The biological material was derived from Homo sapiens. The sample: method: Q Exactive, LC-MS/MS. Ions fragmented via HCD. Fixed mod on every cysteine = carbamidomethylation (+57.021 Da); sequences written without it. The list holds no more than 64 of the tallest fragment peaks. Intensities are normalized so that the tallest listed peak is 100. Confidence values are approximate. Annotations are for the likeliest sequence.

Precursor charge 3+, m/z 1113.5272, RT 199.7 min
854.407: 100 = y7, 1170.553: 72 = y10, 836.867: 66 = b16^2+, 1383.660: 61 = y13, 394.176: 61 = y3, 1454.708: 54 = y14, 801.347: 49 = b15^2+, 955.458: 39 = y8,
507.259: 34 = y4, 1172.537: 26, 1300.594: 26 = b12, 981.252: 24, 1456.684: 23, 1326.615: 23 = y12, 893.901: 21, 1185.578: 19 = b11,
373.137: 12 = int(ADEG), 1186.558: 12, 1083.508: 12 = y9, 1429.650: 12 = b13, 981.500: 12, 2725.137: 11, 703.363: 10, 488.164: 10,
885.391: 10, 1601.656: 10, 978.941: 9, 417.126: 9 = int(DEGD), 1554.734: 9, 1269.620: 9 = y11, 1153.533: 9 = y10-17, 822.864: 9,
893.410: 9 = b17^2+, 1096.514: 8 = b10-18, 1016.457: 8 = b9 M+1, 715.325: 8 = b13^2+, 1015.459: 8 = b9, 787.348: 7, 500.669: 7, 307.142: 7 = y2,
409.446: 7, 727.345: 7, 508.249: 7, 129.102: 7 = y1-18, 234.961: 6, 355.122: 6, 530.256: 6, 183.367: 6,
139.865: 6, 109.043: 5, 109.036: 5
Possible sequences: {"EAACDIARQVADEGDALVAGGVSQTPSYLSCK": "99%"}
Mods: only the fixed ones; Elemental formula: C138H224N40O52S2; Share of listed intensity explained: 73%; Bonds covered: 18 of 31; Source protein: Betaine--homocysteine S-methyltransferase 1 (BHMT, Q93088); Species: Homo sapiens; Neutral mass: 3337.560 Da